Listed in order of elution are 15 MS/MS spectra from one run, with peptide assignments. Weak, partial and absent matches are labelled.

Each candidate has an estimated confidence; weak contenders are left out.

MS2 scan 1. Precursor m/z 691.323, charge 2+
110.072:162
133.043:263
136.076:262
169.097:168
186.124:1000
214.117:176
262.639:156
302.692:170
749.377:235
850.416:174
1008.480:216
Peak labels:
mz,ion
133.043,imm. C(cam)
186.124,a2
214.117,b2
749.377,y7
850.416,y8
1008.480,y10
Best candidate: NVC(+57.02)SATGSTSIQ(+0.98)R (80%) / another sequence or form (20%)

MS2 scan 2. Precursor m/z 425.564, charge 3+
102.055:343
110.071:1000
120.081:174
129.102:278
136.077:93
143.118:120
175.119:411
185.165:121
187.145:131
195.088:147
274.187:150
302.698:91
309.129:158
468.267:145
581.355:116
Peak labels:
mz,ion
102.055,imm. E
110.071,imm. H
175.119,y1
195.088,int(GH)
274.187,y2
309.129,b4
468.267,y4
581.355,y5
Best candidate: GGHGIAAELGHVR via the M+1 peak (90%)
Monoisotopic mass: 1272.6687 Da
Cleavages seen: 5 of 12
Order not shown by the fragments: G1-G4, I5-E8, G10-H11

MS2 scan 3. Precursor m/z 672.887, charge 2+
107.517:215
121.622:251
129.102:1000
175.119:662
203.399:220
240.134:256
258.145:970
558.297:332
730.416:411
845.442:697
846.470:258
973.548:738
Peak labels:
mz,ion
175.119,y1
240.134,b3-H2O
258.145,b3
730.416,y8
845.442,y9
973.548,y10
Best candidate: SGIIKDGAAVVSAR via the M+1 peak (90%)
Monoisotopic mass: 1342.7569 Da
Cleavages seen: 5 of 13
Order not shown by the fragments: S1-I3, G7-A13

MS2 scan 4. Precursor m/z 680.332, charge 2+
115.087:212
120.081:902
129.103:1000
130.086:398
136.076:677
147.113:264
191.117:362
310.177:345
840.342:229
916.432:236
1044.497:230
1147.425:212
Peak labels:
mz,ion
120.081,imm. F
129.103,y1-H2O
130.086,y1-NH3
136.076,imm. Y
147.113,y1
191.117,a2
310.177,y2
840.342,b8
916.432,y8
1044.497,y9
Best candidate: FAPQSASEPIYK plus a sodium ion in place of a proton (+21.982 Da), site not determined (40%) / another sequence or form (60%)

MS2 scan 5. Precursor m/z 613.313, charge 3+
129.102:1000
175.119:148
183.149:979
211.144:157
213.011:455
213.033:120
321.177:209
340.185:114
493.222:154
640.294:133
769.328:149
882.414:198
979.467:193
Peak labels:
mz,ion
129.102,y1-H2O
321.177,y3
340.185,b3-NH3
493.222,y5
640.294,y6
769.328,y7
882.414,y8
979.467,y9
Best candidate: LKDATDLTPIEFGDSSK via the M+1 peak (90%)
Monoisotopic mass: 1835.9153 Da
Cleavages seen: 6 of 16
Order not shown by the fragments: L1-T8, G13-D14, S15-K17

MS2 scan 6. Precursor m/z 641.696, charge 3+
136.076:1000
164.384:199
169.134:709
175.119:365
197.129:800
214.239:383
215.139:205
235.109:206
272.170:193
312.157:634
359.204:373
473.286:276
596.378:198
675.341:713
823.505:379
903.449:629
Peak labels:
mz,ion
175.119,y1
312.157,int(PVD)
473.286,y4
596.378,b6
675.341,y6
823.505,b9
903.449,y8
Best candidate: KPVTVAVGAPVDLSDLQGR via the M+1 peak (90%)
Monoisotopic mass: 1921.0633 Da
Cleavages seen: 6 of 18
Order not shown by the fragments: K1-A6, V7-A9, P10-V11, D12-L13, S14-D15, L16-G18

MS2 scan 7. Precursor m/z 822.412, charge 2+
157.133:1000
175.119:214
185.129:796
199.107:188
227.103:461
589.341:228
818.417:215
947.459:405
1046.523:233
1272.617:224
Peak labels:
mz,ion
157.133,a2
175.119,y1
185.129,b2
199.107,int(PE-CO)
227.103,int(PE)
589.341,y5
818.417,y8
947.459,y9
1046.523,y10
1272.617,y12
Best candidate: ALADPEVEGGDFLGPR via the M+1 peak (90%)
Monoisotopic mass: 1641.7999 Da
Cleavages seen: 7 of 15
Order not shown by the fragments: A1-L2, A3-D4, P5-E6, G9-D11, F12-P15

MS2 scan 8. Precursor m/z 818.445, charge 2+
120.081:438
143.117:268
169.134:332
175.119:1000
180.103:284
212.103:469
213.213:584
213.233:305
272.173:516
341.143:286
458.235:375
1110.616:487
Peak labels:
mz,ion
175.119,y1
212.103,b2
272.173,y2
341.143,b3
1110.616,y11
Best candidate: NPELAAAAQAALIEPR via the M+1 peak (65%) / another sequence or form (35%)

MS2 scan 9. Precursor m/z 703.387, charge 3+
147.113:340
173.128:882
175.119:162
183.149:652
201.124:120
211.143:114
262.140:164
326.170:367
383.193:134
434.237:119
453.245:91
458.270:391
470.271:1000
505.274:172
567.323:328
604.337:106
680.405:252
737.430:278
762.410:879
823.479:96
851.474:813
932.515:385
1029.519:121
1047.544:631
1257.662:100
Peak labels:
mz,ion
173.128,int(TV-CO)
175.119,y1
183.149,int(PL-CO)
201.124,int(TV)
211.143,int(PL)
326.170,int(DPL)
383.193,int(DPLG)
434.237,y4
453.245,b4-NH3
470.271,b4
505.274,y5
567.323,b5
604.337,y6
680.405,b6
737.430,b7
762.410,y8
823.479,a8
851.474,b8
932.515,y10
1029.519,y11-H2O
1047.544,y11
1257.662,y13
Best candidate: RVVDPLGNPIDGLGTVATTGR (99%)
Monoisotopic mass: 2107.1386 Da
Cleavages seen: 12 of 20
Specificity: one end was not made by the enzyme
Order not shown by the fragments: R1-D4, P9-I10, G12-L13, G14-T15, T18-G20

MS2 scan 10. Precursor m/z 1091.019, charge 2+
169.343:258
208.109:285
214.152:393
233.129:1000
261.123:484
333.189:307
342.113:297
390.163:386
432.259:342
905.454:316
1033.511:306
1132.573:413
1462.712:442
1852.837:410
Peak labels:
mz,ion
333.189,y3
432.259,y4
905.454,y7
1033.511,y8
1132.573,y9
1462.712,y13
Best candidate: LSQPYEGASDVQFYYVSAR via the M+1 peak (90%)
Monoisotopic mass: 2179.0222 Da
Cleavages seen: 6 of 18
Order not shown by the fragments: L1-E6, G7-D10, F13-Y15, S17-R19

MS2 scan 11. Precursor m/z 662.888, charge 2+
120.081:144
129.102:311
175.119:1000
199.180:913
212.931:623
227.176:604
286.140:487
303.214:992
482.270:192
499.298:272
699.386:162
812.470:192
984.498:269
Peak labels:
mz,ion
175.119,y1
199.180,a2
227.176,b2
286.140,int(LGD)
482.270,y4-NH3
499.298,y4
699.386,y6
812.470,y7
984.498,y9
Best candidate: LLLGDLAEPQVR via the M+1 peak (99%)
Monoisotopic mass: 1322.7558 Da
Cleavages seen: 6 of 11
Order not shown by the fragments: G4-D5, A7-E8, P9-V11

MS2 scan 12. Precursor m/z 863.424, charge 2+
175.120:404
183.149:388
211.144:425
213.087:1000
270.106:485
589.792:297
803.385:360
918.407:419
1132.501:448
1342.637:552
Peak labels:
mz,ion
175.120,y1
183.149,int(PL-CO)
211.144,int(PL)
213.087,int(PD)
270.106,int(GPD)
803.385,y7
918.407,y8
1132.501,y10
1342.637,y12
Best candidate: LGPDPLVDDLAEGEER via the M+1 peak (90%)
Monoisotopic mass: 1723.8265 Da
Cleavages seen: 5 of 15
Order not shown by the fragments: L1-D4, P5-L6, V7-D8, L10-E15

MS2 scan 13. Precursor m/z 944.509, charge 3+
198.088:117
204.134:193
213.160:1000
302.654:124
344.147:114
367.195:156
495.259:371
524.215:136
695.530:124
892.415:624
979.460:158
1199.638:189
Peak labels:
mz,ion
204.134,y2
213.160,b2
367.195,y3
495.259,y5
892.415,y9
979.460,y10
Best candidate: LVIGGDGAIRPYVVINTLSPNADGAYGK via the M+1 peak (60%) / another sequence or form (40%)

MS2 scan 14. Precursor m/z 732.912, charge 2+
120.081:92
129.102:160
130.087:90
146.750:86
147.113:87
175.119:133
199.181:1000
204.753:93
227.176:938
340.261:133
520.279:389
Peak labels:
mz,ion
120.081,imm. F
129.102,y1-H2O
130.087,y1-NH3
147.113,y1
199.181,a2
227.176,b2
340.261,b3
520.279,y4
Best candidate: IILLVDNYPEFK via the M+1 peak (90%)
Monoisotopic mass: 1462.8072 Da
Cleavages seen: 4 of 11
Order not shown by the fragments: L4-Y8, P9-F11

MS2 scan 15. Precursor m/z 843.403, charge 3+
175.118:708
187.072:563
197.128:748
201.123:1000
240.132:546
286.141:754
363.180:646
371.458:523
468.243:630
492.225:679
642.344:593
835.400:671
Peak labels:
mz,ion
175.118,y1
187.072,b2
201.123,int(VT)
286.141,b3
363.180,y3
468.243,b5-H2O
492.225,y4
835.400,y7
Best candidate: EGVVTVEESNTFGTELELTEGMR via the M+1 peak (90%)
Monoisotopic mass: 2526.1796 Da
Cleavages seen: 6 of 22
Order not shown by the fragments: E1-G2, V4-L16, E17-T19, G21-M22

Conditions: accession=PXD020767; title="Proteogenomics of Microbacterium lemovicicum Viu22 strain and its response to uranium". Sample origin: Microbacterium sp. LEw-1055. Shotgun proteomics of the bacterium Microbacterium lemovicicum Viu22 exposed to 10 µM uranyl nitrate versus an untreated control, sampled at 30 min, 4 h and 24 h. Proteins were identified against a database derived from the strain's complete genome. Sample details: strain: Viu22. The protein sample was treated with trypsin for digestion. Spectra from Q Exactive HF.